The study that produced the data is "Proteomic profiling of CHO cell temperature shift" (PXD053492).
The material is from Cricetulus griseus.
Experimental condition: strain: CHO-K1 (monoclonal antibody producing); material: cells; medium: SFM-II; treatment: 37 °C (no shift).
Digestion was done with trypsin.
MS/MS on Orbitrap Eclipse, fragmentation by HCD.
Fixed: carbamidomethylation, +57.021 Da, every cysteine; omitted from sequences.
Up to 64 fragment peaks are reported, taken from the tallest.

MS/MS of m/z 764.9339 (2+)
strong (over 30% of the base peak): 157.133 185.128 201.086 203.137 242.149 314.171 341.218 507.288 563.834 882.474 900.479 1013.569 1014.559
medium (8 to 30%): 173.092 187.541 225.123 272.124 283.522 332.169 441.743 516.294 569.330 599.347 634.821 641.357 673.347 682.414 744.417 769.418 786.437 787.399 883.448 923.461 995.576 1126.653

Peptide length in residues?
A total of 14 residues.

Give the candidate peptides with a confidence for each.
IQVIDISMILAEAI
Confidence in the match: confident

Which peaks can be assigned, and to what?
173.092: internal-AE-CO, 185.128: y2-H2O, 201.086: internal-AE, 203.137: y2, 225.123: b2-NH3, 242.149: b2, 272.124: internal-AEA, 314.171: y3-H2O, 341.218: b3, 516.294: y5, 569.330: b5, 682.414: b6, 882.474: b8-H2O, 883.448: b8-NH3, 900.479: b8, 1013.569: b9, 1126.653: b10

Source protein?
Ribose-phosphate pyrophosphokinase 2 (Prps2, A0A9J7JS90), residues 290 to 303 (other genes whose proteins hold it: 3).

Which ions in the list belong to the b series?
b2, b3, b5, b6, b8, b9 and b10.

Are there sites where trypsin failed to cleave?
None present.

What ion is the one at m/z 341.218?
m/z: 341.218 | Ion: b3 | Description: the first 3 residues (IQV), charge 1+